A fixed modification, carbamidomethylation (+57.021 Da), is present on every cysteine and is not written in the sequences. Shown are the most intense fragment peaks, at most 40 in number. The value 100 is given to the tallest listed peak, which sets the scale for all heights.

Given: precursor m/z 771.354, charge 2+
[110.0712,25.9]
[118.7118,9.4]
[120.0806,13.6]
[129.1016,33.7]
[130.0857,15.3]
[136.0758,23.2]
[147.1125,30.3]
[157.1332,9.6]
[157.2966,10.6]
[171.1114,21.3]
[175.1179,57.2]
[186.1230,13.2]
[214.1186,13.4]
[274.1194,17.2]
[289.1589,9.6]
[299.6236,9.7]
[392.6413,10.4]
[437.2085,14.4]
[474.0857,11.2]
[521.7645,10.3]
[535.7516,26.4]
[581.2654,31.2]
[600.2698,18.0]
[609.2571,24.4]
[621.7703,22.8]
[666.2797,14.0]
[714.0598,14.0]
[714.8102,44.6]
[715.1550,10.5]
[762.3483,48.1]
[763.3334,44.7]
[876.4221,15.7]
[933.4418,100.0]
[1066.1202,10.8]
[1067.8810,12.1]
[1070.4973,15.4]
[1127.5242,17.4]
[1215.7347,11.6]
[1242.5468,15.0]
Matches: {"IGEDGHGIYYFDR": "99%"}
Modified residues: none
Chemical formula: C70H96N18O22
Calculated mass: 1540.6947 Da
Backbone bonds with an ion: 11 of 12
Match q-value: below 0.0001
Taxon: Marchantia polymorpha
Stretches of unproven order: F11-D12
Peak annotations: 175.12 = y1 | 437.21 = y3 | 600.27 = y4 | 763.33 = y5 | 876.42 = y6 | 933.44 = y7 | 1070.50 = y8 | 535.75 = y8^2 | 1127.52 = y9 | 1242.55 = y10 | 621.77 = y10^2 | 714.81 = y12^2 | 171.11 = b2 | 609.26 = b6 | 666.28 = b7 | 581.27 = a6 | 762.35 = parent-H2O^2 | 110.07 = imm. H | 120.08 = imm. F | 136.08 = imm. Y

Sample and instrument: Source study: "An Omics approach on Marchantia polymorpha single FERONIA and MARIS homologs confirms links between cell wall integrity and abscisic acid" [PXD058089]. Sampled organism(s): Marchantia polymorpha. Recorded for this sample: run type: fraction series; material: thallus with rhizoids; pooled conditions: Tak-1, Tak-2, Mpfer-1, Mpmri-1; extract: strong cation exchange fractionation; fraction: SCX fraction 8. Proteins were subjected to digestion with trypsin. The instrument was Q Exactive Plus, and the fragmentation method was HCD.